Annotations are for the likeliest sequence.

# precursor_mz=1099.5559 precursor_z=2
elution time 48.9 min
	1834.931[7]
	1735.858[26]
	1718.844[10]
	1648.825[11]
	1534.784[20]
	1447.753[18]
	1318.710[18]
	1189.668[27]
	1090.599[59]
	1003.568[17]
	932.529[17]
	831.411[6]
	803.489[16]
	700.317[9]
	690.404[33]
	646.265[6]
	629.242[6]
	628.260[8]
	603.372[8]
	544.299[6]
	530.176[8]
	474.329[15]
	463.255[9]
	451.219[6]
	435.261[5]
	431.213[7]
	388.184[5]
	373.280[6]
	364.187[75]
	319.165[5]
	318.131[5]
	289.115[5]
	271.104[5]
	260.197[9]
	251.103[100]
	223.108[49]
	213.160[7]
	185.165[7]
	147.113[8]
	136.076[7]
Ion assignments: y1 +K (147.113) | y2 +I (260.197) | y3 +L (373.280) | y4 +T (474.329) | y5 +E (603.372) | y6 +S (690.404) | y7 +I (803.489) | y8 +E (932.529) | y9 +A (1003.568) | y10 +S (1090.599) | y11 +V (1189.668) | y12 +E (1318.710) | y13 +E (1447.753) | y14 +S (1534.784) | y15 +N (1648.825) | y16 +S (1735.858) | y17 +V (1834.931) | b2 +SY (251.103) | b3 +I (364.187) | b4 +V (463.255) | y16-NH3 (1718.844) | a2 (223.108) | a4 (435.261) | int. IV-CO (185.165) | int. IV (213.160) | int. SNS-H2O (271.104) | int. SNS (289.115) | int. SET (318.131) | int. VSNS (388.184) | int. ISET (431.213) | Y immonium (136.076)
Best hit: SYIVSNSEEVSAEISETLIK
Estimated probability: 0.99
Runners-up: none close
Modified residues: none
Calculated mass: 2197.1002 Da
Error: -1.3 ppm
Measured neutral mass: 2197.097 Da
Order taken from the database: S1-Y2

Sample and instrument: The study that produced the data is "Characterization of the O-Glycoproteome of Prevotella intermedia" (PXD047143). Species sampled: Prevotella intermedia ATCC 25611 = DSM 20706. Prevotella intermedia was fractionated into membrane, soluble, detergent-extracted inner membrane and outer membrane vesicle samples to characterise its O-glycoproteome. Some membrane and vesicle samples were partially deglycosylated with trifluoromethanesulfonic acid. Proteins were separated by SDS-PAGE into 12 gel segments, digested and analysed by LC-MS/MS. Enzymatic digestion was performed using trypsin. Source instrument: Orbitrap Fusion Lumos.